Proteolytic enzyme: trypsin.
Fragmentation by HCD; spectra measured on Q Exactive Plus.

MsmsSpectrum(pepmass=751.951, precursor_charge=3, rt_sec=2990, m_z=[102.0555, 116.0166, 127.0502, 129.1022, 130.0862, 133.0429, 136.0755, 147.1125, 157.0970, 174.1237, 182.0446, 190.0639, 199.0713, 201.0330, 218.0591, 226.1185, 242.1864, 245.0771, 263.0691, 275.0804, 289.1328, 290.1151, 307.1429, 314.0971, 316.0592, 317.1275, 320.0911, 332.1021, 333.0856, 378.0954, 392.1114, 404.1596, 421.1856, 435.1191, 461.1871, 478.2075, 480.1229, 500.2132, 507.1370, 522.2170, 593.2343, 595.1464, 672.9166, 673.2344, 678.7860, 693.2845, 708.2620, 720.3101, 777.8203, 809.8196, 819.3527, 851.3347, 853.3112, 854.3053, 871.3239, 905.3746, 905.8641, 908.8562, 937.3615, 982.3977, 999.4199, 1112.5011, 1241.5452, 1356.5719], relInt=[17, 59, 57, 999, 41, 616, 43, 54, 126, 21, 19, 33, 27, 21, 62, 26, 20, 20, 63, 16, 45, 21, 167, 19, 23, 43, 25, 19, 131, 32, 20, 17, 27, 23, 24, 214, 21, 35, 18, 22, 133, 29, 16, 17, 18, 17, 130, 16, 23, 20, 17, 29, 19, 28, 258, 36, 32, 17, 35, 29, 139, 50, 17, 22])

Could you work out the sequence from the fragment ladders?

The precursor sits at m/z 751.951 with charge 3+, so the neutral mass is 2252.831 Da.

Starting from water plus a proton (19.018), the y series reads from the C-terminus:
y1 147.1125: +128.0947 = K
y2 307.1429: +160.0304 = C(+57.02)
y3 421.1856: +114.0427 = N
y4 478.2075: +57.0219 = G
y5 593.2343: +115.0268 = D
y6 708.2620: +115.0277 = D
y7 871.3239: +163.0619 = Y
y8 999.4199: +128.0960 = K
y9 1112.5011: +113.0812 = L/I
y10 1241.5452: +129.0441 = E
y11 1356.5719: +115.0267 = D
What is left from the last y ion to MH+: 897.27 = a gap that this step does not resolve

Beginning at a proton (1.007), read the b ions from the N-terminus:
b 157.0970: +156.0897 = tentatively R, or G + V, order unknown
b 317.1275: +160.0305 = C(+57.02)

Given the precursor mass, the b ion at 317.1275 and the y ion at 1356.5719 break bonds that are 581.15 apart: a gap that this step does not resolve

Partial sequence: [156.0897 Da]C[Carbamidomethyl][581.15 Da]DELKYDDGNC[Carbamidomethyl]K. Leu and Ile weigh the same, so both are written L.

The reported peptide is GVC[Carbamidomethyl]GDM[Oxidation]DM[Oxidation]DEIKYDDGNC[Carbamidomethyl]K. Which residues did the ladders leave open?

156.0897 Da is GV, whose residues add up to 156.090.
581.15 Da is GDM[Oxidation]DM[Oxidation], whose residues add up to 581.146.
Its calculated mass is 2252.833 Da, and the precursor gives 2252.831.

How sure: 99%
Fragment ions: {"102.0555": "E immonium", "129.1022": "a2", "130.0862": "y1-17", "133.0429": "C(cam) immonium", "136.0755": "Y immonium", "147.1125": "y1", "157.0970": "b2", "190.0639": "internal C[Carbamidomethyl]G-28", "218.0591": "internal C[Carbamidomethyl]G", "242.1864": "internal IK", "245.0771": "internal DE", "263.0691": "internal DM[Oxidation]", "275.0804": "internal NC[Carbamidomethyl]", "289.1328": "a3", "290.1151": "y2-17", "307.1429": "y2", "317.1275": "b3", "320.0911": "internal GDM[Oxidation]", "332.1021": "internal GNC[Carbamidomethyl]", "333.0856": "internal C[Carbamidomethyl]GD", "378.0954": "internal DM[Oxidation]D", "392.1114": "internal M[Oxidation]DE", "404.1596": "y3-17", "421.1856": "y3", "435.1191": "internal GDM[Oxidation]D", "478.2075": "y4", "480.1229": "internal C[Carbamidomethyl]GDM[Oxidation]", "500.2132": "y8^2", "507.1370": "internal DM[Oxidation]DE", "522.2170": "internal KYDD", "593.2343": "y5", "678.7860": "y11^2", "708.2620": "y6", "777.8203": "y13-64^2", "809.8196": "y13^2", "853.3112": "y7-18", "854.3053": "y7-17", "871.3239": "y7", "982.3977": "y8-17", "999.4199": "y8", "1112.5011": "y9", "1241.5452": "y10", "1356.5719": "y11"}